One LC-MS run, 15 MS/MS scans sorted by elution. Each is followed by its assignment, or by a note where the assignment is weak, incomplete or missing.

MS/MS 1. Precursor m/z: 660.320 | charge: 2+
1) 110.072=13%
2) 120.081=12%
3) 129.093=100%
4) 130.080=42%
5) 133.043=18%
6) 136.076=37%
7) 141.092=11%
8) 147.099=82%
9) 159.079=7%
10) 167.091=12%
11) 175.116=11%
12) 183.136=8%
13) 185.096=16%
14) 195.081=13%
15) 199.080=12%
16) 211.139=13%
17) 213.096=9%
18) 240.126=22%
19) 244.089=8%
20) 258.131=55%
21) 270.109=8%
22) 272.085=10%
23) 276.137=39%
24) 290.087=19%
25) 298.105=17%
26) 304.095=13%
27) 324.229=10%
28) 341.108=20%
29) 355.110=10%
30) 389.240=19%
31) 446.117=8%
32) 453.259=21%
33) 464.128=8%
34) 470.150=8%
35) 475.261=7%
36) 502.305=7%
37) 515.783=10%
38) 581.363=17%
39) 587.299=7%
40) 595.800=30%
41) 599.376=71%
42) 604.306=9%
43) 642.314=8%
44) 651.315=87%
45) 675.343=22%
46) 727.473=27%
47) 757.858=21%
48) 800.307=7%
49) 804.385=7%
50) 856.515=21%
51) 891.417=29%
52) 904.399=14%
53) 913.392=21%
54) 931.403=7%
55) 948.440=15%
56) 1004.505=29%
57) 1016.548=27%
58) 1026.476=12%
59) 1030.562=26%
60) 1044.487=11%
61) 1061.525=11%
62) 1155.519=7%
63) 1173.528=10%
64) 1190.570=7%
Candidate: EC(pam)C(cam)EKPLLEK
Probability: 0.90
Chemical formula: C55H94N14O19S2; Protein match: Albumin (ALB, P02768); Species: Homo sapiens; Residues whose order the peaks leave open: P6-L7
Labelled peaks: 133.04: immonium C(cam), 304.10: b2, 324.23: internal-PLL, 389.24: y3, 446.12: b3-H2O, 464.13: b3, 581.36: y5-H2O, 595.80: y9++, 599.38: y5, 651.32: precursor-H2O++, 727.47: y6, 800.31: b6-H2O, 856.52: y7, 913.39: b7-H2O, 931.40: b7, 1016.55: y8, 1026.48: b8-H2O, 1044.49: b8, 1155.52: b9-H2O, 1173.53: b9

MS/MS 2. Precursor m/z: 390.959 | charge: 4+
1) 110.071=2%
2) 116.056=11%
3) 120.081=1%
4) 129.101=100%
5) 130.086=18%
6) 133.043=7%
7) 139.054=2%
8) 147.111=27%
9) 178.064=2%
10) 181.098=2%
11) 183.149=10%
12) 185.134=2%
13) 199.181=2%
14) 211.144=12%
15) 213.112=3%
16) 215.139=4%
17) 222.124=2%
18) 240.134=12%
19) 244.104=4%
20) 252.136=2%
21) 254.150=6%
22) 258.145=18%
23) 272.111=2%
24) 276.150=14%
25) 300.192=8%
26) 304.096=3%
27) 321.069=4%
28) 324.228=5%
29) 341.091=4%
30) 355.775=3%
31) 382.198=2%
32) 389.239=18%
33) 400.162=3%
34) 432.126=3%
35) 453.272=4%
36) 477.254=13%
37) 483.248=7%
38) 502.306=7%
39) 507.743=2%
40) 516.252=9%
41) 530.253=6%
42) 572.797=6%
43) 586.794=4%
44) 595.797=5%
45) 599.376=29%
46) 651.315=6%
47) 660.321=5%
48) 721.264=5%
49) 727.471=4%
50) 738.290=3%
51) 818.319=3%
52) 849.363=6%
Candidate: LKEC(cam)C(cam)E(me)KPLLEK
Probability: 0.80
Runners-up: LKE(me)C(cam)C(cam)EKPLLEK - 0.10
The peaks do not settle the modification site.
Protein match: Albumin (ALB, P02768); Species: Homo sapiens
Labelled peaks (first sequence): 129.10: y1-H2O, 130.09: y1-NH3, 133.04: immonium C(cam), 147.11: y1, 258.15: y2-H2O, 300.19: y5++, 324.23: internal-PLL, 389.24: y3, 453.27: internal-PLLE, 483.25: y11+++, 530.25: b8++, 586.79: b9++, 595.80: y9++, 599.38: y5, 651.32: y10-H2O++, 660.32: y10++, 727.47: y6

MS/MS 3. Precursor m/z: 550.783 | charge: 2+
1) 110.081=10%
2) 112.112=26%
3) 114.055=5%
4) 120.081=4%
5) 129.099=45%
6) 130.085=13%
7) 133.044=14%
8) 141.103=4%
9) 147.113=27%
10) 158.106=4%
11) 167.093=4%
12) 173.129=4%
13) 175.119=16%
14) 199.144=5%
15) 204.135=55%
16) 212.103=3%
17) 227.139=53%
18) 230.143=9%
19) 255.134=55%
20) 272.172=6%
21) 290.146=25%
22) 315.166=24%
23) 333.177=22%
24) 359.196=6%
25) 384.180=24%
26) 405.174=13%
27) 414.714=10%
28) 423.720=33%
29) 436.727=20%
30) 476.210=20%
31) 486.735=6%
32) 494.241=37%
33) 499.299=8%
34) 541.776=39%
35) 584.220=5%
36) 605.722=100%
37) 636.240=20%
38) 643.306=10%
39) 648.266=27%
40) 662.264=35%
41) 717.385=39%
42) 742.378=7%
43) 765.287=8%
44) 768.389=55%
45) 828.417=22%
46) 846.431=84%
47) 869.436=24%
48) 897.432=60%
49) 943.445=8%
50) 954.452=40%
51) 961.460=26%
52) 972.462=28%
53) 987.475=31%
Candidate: (+26)-LDELRDEGK
Probability: 0.65
Runners-up: something else - 0.35
Labelled peaks: 112.11: a1, 130.09: y1-NH3, 147.11: y1, 204.14: y2, 227.14: a2, 255.13: b2, 315.17: y3-H2O, 333.18: y3, 359.20: y6++, 384.18: b3, 414.71: y7-H2O++, 423.72: y7++, 541.78: precursor-H2O++, 717.39: y6, 768.39: b6, 828.42: y7-H2O, 846.43: y7, 869.44: a7, 897.43: b7, 943.45: y8-H2O, 954.45: b8, 961.46: y8

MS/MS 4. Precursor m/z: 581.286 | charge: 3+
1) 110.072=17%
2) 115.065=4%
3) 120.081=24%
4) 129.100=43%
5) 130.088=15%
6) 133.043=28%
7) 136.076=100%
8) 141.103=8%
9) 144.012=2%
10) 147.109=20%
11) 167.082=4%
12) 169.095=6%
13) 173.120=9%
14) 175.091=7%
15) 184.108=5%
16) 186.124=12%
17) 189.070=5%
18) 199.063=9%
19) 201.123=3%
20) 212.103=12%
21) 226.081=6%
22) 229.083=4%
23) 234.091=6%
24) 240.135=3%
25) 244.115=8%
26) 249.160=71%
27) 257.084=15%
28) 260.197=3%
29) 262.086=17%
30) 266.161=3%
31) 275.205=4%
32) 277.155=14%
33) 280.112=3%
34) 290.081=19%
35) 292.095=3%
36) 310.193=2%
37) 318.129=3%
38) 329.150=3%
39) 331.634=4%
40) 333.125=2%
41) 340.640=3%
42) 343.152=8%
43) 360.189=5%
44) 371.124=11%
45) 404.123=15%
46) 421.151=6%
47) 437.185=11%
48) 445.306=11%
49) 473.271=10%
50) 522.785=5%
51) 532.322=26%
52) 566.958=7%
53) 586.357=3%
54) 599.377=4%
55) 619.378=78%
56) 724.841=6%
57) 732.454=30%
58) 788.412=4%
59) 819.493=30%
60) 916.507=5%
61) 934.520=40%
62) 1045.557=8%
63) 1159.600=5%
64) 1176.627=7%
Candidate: YIC(cam)ENQDSISSK(cam)LK
Probability: 0.75
Runners-up: something else - 0.25
Labelled peaks: 130.09: y1-NH3, 133.04: immonium C(cam), 136.08: immonium Y, 201.12: internal-SI, 249.16: a2, 260.20: y2, 262.09: internal-C(cam)E-CO, 277.16: b2, 290.08: internal-C(cam)E, 310.19: y5++, 360.19: internal-SSK(cam), 404.12: internal-C(cam)EN, 437.19: b3, 473.27: internal-ISSK(cam), 522.79: y9-H2O++, 619.38: y5, 724.84: y12-NH3++, 732.45: y6, 819.49: y7, 916.51: y8-H2O, 934.52: y8, 1045.56: y9-NH3, 1159.60: y10-NH3, 1176.63: y10

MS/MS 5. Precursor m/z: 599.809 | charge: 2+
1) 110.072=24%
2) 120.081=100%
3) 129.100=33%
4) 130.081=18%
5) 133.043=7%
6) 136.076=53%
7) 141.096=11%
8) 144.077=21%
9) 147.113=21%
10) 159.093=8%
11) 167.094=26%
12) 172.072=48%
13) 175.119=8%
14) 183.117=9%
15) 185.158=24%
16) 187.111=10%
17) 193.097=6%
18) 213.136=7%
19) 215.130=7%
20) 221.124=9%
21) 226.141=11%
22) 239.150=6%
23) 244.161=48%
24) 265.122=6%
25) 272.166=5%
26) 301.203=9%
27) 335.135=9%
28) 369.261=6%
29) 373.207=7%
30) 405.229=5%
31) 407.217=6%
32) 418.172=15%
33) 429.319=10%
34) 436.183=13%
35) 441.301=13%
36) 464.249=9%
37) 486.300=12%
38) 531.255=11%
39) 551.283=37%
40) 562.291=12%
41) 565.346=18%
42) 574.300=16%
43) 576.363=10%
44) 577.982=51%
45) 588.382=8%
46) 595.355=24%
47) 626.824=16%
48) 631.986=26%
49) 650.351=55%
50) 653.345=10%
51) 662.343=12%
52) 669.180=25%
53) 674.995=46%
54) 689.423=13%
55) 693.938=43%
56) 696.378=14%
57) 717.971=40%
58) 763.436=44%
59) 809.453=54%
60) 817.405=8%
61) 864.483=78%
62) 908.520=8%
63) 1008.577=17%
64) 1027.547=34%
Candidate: (cam)-GGYTLVSGYPK
Probability: 0.70
Runners-up: something else - 0.30
Labelled peaks: 136.08: immonium Y, 144.08: a2, 147.11: y1, 172.07: b2, 335.14: b3, 418.17: b4-H2O, 436.18: b4, 464.25: y4, 531.26: b5-H2O, 551.28: y5, 650.35: y6, 763.44: y7, 864.48: y8, 1027.55: y9

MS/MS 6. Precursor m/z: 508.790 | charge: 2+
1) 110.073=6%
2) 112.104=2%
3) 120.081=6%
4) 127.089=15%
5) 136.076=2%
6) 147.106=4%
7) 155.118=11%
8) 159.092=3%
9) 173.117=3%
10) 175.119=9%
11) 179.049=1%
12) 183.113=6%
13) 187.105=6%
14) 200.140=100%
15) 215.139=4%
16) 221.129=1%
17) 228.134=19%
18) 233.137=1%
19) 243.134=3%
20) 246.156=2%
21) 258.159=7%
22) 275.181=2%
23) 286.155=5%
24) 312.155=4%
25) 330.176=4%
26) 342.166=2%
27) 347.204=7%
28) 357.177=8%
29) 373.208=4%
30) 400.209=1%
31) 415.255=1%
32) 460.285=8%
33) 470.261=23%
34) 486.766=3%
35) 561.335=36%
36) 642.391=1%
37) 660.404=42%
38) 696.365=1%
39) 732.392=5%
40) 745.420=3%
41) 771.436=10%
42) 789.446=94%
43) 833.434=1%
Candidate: (cam)-GLEVTITAR
Probability: 0.70
Runners-up: something else - 0.30
Labelled peaks: 175.12: y1, 200.14: a2, 215.14: internal-TI, 228.13: b2, 243.13: internal-LE, 246.16: y2, 330.18: y3-NH3, 347.20: y3, 357.18: b3, 415.26: internal-VTIT, 460.29: y4, 561.34: y5, 642.39: y6-H2O, 660.40: y6, 789.45: y7

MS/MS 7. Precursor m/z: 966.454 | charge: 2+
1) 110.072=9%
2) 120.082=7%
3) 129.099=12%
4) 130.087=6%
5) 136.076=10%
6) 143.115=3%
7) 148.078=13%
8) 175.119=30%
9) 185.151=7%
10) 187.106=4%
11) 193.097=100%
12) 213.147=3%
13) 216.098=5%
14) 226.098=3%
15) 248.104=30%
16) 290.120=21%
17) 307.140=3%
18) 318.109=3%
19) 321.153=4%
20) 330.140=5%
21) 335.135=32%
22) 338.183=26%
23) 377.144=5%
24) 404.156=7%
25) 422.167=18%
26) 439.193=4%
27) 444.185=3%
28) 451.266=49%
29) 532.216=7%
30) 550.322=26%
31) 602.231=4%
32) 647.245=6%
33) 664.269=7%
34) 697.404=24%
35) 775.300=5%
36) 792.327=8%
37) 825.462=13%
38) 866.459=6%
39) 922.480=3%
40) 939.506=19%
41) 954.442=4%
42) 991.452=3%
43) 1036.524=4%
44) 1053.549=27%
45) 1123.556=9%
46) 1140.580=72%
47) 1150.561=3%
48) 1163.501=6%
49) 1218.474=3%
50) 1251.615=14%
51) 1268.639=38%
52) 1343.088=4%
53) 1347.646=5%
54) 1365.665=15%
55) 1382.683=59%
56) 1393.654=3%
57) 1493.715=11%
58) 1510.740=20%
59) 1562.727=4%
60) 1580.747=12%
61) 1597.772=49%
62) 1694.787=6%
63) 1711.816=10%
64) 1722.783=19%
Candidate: (cam)-YNSQNQSNNQFVLYR
Probability: 0.40
Runners-up: something else - 0.60
Labelled peaks: 120.08: immonium F, 136.08: immonium Y, 175.12: y1, 193.10: a1, 216.10: internal-SQ, 307.14: a2, 318.11: b2-NH3, 321.15: y2-NH3, 330.14: internal-NSQ, 335.14: b2, 338.18: y2, 404.16: b3-H2O, 422.17: b3, 444.19: internal-NSQN, 451.27: y3, 532.22: b4-H2O, 647.25: b5-NH3, 664.27: b5, 697.40: y5, 775.30: b6-NH3, 792.33: b6, 825.46: y6, 922.48: y7-NH3, 939.51: y7, 1036.52: y8-NH3, 1053.55: y8, 1123.56: y9-NH3, 1140.58: y9, 1218.47: b10-NH3, 1251.62: y10-NH3, 1268.64: y10, 1365.67: y11-NH3, 1382.68: y11, 1493.72: y12-NH3, 1510.74: y12, 1580.75: y13-NH3, 1597.77: y13, 1694.79: y14-NH3, 1711.82: y14

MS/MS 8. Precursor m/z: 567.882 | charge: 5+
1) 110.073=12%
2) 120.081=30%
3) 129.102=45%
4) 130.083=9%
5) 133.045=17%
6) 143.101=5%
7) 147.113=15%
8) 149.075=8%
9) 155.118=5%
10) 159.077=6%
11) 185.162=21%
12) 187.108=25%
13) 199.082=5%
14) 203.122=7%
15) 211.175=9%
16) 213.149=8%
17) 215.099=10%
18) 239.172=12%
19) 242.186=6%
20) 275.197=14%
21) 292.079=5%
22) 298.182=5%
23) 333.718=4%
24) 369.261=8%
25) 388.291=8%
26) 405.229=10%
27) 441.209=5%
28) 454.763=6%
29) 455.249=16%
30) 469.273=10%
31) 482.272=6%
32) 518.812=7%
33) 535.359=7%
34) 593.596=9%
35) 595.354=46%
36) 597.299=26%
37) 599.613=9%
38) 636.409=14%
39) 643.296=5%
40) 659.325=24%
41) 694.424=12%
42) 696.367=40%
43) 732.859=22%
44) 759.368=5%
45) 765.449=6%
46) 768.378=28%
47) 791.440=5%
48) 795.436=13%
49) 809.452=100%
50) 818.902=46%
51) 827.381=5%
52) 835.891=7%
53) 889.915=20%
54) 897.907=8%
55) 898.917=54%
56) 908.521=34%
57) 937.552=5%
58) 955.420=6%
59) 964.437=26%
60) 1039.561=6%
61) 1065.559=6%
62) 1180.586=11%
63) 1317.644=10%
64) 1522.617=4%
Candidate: LVRPEVDVMC(cam)TAFHDNE(cam)ETFLKK
Probability: 0.65
Runners-up: something else - 0.35
Labelled peaks: 110.07: immonium H, 120.08: immonium F, 129.10: y1-H2O, 133.05: immonium C(cam), 147.11: y1, 242.19: internal-LK, 292.08: internal-MC(cam), 298.18: b5++, 369.26: b3, 388.29: y3, 405.23: b7++, 454.76: b8++, 482.27: internal-VRPE, 535.36: y4, 595.35: b5, 599.61: y14+++, 636.41: y5, 643.30: y15+++, 659.33: y10++, 694.42: b6, 732.86: y11++, 759.37: y12-H2O++, 765.45: y6, 768.38: y12++, 791.44: b7-H2O, 809.45: b7, 818.90: y13++, 889.92: y14-H2O++, 898.92: y14++, 908.52: b8, 964.44: y15++, 1039.56: b9, 1065.56: y8, 1180.59: y9, 1317.64: y10

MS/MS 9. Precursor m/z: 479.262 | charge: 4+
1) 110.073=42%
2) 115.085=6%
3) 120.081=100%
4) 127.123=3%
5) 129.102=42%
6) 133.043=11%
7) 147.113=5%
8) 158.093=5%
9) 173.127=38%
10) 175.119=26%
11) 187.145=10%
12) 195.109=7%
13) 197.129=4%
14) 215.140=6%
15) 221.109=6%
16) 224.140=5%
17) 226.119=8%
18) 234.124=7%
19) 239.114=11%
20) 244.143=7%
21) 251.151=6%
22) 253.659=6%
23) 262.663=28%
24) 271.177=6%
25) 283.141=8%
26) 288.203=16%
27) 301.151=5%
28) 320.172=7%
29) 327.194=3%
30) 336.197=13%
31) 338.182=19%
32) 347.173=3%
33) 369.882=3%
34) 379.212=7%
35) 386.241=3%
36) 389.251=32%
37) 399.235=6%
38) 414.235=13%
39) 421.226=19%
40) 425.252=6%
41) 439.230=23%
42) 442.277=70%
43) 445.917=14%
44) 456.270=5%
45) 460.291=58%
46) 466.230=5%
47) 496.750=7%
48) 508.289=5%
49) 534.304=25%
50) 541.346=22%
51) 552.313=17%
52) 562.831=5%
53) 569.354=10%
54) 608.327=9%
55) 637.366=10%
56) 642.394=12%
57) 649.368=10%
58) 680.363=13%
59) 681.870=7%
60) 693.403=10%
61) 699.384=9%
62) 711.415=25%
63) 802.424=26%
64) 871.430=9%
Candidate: unidentified

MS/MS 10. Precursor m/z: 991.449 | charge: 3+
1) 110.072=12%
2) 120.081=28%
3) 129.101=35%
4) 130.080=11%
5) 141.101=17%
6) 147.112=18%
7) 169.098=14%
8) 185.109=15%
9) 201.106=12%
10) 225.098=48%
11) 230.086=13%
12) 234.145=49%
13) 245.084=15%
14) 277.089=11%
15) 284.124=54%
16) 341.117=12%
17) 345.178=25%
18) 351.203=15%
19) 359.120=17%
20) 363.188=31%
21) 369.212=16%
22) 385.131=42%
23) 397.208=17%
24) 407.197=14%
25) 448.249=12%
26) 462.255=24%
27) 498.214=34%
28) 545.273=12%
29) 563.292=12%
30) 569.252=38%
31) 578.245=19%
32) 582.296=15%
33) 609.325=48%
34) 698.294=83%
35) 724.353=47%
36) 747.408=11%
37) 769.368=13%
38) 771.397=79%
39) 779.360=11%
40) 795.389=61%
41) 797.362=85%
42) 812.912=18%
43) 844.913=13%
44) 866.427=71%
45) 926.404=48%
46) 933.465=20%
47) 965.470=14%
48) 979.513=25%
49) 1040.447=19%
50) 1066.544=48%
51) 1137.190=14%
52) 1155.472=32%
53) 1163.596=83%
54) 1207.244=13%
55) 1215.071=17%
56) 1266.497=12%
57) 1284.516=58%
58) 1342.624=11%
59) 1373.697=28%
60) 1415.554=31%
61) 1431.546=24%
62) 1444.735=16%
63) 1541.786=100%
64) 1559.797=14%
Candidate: SHC(cam)IAEVENDEM(ox)PAD(-h2o)LPSLAADFVESK
Probability: 0.85
Runners-up: something else - 0.15
Chemical formula: C126H194N32O47S2; Protein match: Albumin (ALB, P02768); Species: Homo sapiens; Residues whose order the peaks leave open: S1-H2, D15-L16
Labelled peaks: 110.07: immonium H, 120.08: immonium F, 129.10: y1-H2O, 141.10: internal-PA-CO, 147.11: y1, 169.10: internal-PA, 225.10: b2, 234.15: y2, 345.18: y3-H2O, 359.12: internal-END, 363.19: y3, 369.21: internal-PSLA, 385.13: b3, 462.26: y4, 498.21: b4, 569.25: b5, 578.25: b10++, 582.30: y11++, 609.33: y5, 698.29: b6, 724.35: y6, 769.37: a7, 771.40: y15++, 795.39: y7, 797.36: b7, 812.91: y16-CH4SO++, 844.91: y16++, 866.43: y8, 926.40: b8, 979.51: y9, 1040.45: b9, 1066.54: y10, 1155.47: b10, 1163.60: y11, 1266.50: b11-H2O, 1284.52: b11, 1373.70: y13, 1431.55: b12, 1444.74: y14, 1541.79: y15

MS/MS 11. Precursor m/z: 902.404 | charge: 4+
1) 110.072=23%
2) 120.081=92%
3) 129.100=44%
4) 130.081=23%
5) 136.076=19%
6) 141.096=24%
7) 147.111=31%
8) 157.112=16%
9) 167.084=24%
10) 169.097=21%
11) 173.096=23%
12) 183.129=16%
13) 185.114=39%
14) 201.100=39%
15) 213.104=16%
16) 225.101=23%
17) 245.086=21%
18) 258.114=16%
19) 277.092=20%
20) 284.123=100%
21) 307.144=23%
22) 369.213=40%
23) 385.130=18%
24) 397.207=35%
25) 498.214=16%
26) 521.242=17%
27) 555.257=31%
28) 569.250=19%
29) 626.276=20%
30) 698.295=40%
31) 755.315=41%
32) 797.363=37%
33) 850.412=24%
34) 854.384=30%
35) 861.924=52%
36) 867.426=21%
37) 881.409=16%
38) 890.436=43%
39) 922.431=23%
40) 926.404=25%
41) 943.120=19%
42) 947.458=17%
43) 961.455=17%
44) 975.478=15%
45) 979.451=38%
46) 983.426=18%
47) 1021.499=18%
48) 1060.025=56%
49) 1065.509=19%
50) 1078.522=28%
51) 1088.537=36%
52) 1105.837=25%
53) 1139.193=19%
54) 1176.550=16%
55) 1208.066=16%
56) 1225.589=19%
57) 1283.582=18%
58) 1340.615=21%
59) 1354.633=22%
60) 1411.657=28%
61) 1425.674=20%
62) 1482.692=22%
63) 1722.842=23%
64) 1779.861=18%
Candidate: SHC(cam)IAEVENDEM(ox)PADLPSLAADFVESK(glut)DVC(cam)K
Probability: 0.75
Runners-up: something else - 0.25
Labelled peaks: 110.07: immonium H, 120.08: immonium F, 147.11: y1, 225.10: b2, 307.14: y2, 369.21: internal-PSLA, 385.13: b3, 498.21: b4, 521.24: y4, 569.25: b5, 698.30: b6, 797.36: b7, 850.41: y6, 881.41: y15-H2O++, 890.44: y15++, 926.40: b8, 961.46: y7-H2O, 979.45: y7, 1078.52: y8, 1088.54: y19++, 1225.59: y9, 1340.62: y10, 1411.66: y11, 1482.69: y12, 1779.86: y15

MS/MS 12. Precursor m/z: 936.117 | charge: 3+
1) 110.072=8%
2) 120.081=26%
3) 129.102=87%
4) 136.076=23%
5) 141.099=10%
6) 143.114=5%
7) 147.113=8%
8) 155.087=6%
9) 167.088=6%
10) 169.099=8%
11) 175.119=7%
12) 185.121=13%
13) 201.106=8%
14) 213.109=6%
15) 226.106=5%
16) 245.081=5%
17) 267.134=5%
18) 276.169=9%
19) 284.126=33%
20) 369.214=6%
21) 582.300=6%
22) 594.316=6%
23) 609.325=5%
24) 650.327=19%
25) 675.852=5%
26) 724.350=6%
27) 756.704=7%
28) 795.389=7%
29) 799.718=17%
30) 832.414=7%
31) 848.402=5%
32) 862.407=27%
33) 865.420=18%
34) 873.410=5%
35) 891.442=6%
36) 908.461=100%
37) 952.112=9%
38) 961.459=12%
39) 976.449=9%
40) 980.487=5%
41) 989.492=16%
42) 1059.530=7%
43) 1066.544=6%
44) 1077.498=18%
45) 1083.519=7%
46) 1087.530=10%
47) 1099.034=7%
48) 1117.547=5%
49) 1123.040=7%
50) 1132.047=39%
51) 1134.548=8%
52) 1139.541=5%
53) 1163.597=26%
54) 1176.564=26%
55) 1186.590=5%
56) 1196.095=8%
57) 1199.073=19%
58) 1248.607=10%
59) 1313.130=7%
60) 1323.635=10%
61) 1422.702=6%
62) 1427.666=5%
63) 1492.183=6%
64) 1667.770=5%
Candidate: YFKPGMPFD(cam)LMVFVTNPDGSPAYR
Probability: 0.15
Runners-up: YFKPGMPFDLM(cam)VFVTNPDGSPAYR - 0.15; something else - 0.70
The peaks do not settle the modification site.
Labelled peaks (first sequence): 120.08: immonium F, 136.08: immonium Y, 175.12: y1, 650.33: y6, 724.35: b6, 862.41: y8, 976.45: y9, 1077.50: y10, 1176.56: y11, 1248.61: y22++, 1313.13: y23-H2O++, 1323.64: y12, 1422.70: y13

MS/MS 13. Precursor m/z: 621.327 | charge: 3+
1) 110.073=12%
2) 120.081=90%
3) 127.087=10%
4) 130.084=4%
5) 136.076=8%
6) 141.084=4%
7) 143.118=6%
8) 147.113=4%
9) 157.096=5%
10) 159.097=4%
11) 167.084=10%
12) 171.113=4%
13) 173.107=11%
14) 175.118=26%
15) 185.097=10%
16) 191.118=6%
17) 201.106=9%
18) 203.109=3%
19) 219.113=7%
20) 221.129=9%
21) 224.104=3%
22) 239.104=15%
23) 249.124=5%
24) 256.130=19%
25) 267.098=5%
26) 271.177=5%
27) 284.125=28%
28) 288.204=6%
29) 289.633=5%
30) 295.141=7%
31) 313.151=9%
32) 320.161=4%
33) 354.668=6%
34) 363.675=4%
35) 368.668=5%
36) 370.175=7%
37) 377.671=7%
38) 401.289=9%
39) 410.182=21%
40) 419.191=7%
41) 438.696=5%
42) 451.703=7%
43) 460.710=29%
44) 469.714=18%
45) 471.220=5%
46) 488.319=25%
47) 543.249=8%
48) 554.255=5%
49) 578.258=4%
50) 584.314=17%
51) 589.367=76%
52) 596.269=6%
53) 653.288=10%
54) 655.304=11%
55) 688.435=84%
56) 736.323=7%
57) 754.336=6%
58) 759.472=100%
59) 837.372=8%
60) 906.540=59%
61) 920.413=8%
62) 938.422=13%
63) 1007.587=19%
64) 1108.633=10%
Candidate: (+26)-QEPSQGTTTFAVTSILR
Probability: 0.90
Protein match: Immunoglobulin heavy constant alpha 1 (IGHA1, P01876); Species: Homo sapiens; Residues whose order the peaks leave open: Q1-E2, P3-Q5
Labelled peaks: 120.08: immonium F, 127.09: a1, 143.12: internal-AV-CO, 171.11: internal-AV, 175.12: y1, 191.12: internal-FA-CO, 219.11: internal-FA, 221.13: internal-TF-CO, 249.12: internal-TF, 256.13: a2, 267.10: b2-NH3, 271.18: y2-NH3, 284.13: b2, 288.20: y2, 295.14: internal-PSQ-H2O, 313.15: internal-PSQ, 320.16: internal-TFA, 370.18: internal-PSQG, 401.29: y3, 471.22: internal-PSQGT, 488.32: y4, 578.26: b5-H2O, 589.37: y5, 596.27: b5, 653.29: b6, 688.44: y6, 736.32: b7-H2O, 754.34: b7, 759.47: y7, 837.37: b8-H2O, 906.54: y8, 938.42: b9-H2O, 1007.59: y9, 1108.63: y10

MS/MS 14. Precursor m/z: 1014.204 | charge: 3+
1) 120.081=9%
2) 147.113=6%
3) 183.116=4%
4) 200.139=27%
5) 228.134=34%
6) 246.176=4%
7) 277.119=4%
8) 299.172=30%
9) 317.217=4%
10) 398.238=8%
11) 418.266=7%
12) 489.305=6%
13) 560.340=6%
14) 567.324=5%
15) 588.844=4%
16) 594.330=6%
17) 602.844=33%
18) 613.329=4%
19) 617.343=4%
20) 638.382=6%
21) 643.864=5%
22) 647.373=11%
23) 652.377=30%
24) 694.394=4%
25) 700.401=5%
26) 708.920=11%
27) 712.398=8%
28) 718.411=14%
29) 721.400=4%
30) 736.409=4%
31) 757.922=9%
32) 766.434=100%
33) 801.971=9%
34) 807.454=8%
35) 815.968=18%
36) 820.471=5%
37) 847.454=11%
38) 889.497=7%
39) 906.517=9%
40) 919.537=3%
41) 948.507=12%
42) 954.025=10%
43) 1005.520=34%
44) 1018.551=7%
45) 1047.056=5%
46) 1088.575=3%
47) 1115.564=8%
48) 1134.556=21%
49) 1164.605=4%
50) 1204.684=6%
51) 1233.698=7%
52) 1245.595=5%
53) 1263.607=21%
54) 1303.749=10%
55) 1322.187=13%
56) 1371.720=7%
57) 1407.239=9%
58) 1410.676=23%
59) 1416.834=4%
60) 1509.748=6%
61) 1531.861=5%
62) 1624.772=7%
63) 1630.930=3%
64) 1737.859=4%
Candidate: NLAVSQVVH(cam)KAVLDVFEEGTEASAATAVK
Probability: 0.55
Runners-up: NLAVSQVVHK(cam)AVLDVFEEGTEASAATAVK - 0.20; something else - 0.25
The peaks do not settle the modification site.
Labelled peaks (first sequence): 120.08: immonium F, 147.11: y1, 200.14: a2, 228.13: b2, 277.12: internal-FE, 299.17: b3, 317.22: y3, 398.24: b4, 418.27: y4, 489.31: y5, 560.34: y6, 567.32: b10++, 594.33: b11-NH3++, 602.84: b11++, 613.33: b6, 643.86: b12-NH3++, 647.37: y7, 652.38: b12++, 694.39: b7-H2O, 700.40: y8-H2O, 708.92: b13++, 712.40: b7, 718.41: y8, 757.92: b14-NH3++, 766.43: b14++, 807.45: b15-NH3++, 815.97: b15++, 847.45: y9, 889.50: b16++, 948.51: y10, 954.03: b17++, 1005.52: y11, 1018.55: b18++, 1047.06: b19++, 1088.58: b20-H2O++, 1115.56: y21++, 1134.56: y12, 1204.68: b11, 1245.60: y13-H2O, 1263.61: y13, 1303.75: b12, 1322.19: y25++, 1371.72: y26++, 1407.24: y27++, 1410.68: y14, 1416.83: b13, 1509.75: y15, 1531.86: b14, 1624.77: y16, 1630.93: b15, 1737.86: y17

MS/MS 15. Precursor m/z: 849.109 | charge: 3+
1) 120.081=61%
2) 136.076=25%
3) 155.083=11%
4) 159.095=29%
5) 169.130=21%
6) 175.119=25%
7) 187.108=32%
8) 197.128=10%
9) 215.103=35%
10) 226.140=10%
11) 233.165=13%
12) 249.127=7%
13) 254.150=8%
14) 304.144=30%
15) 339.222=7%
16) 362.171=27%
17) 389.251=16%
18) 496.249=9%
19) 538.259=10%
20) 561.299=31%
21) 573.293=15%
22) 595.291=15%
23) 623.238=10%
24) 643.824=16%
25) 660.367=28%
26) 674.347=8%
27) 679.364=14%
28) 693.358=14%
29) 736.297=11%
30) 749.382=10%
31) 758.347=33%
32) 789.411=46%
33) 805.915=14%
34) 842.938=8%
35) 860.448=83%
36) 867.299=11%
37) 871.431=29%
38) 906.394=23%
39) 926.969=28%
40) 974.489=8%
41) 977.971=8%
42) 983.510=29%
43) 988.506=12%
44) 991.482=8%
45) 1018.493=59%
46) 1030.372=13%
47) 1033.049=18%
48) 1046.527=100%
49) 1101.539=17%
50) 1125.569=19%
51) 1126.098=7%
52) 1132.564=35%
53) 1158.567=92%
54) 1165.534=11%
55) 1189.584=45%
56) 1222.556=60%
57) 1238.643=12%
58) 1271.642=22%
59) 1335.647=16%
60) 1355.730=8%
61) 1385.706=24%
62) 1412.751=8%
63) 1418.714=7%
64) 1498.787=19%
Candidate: unknown

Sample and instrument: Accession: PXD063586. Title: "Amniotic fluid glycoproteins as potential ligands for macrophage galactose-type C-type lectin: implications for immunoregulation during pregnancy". The sample comes from Homo sapiens. The sample: material: amniotic fluid. Digestion of the proteins employed trypsin. The spectra were recorded on Orbitrap Exploris 480.